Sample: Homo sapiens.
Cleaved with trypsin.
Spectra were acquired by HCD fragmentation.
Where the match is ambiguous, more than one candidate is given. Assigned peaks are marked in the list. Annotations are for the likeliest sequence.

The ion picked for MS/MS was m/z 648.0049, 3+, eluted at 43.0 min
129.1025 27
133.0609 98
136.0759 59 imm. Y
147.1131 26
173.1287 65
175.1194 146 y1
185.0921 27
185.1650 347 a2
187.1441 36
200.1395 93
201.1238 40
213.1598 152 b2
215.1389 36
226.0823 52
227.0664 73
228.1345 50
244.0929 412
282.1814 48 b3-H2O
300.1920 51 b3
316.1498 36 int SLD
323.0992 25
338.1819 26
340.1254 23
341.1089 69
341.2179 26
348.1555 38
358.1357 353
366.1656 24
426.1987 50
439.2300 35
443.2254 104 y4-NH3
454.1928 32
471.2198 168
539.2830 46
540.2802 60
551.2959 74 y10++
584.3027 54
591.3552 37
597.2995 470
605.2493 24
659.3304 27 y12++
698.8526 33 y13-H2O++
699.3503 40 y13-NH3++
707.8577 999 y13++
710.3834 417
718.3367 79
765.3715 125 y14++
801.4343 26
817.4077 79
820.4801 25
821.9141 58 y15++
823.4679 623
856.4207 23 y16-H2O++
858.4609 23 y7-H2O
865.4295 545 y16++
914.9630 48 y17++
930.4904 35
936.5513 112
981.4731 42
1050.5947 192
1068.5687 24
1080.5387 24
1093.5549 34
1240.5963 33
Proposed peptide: IVSLDPSEAGPPRYLGDR
Conf.: strong
Alternative assignments: n/a
Modifications: none
Formula: C85H136N24O28
Precursor mass error: -1.4 ppm
Bond coverage: 8 of 17
Measured neutral mass: 1940.993 Da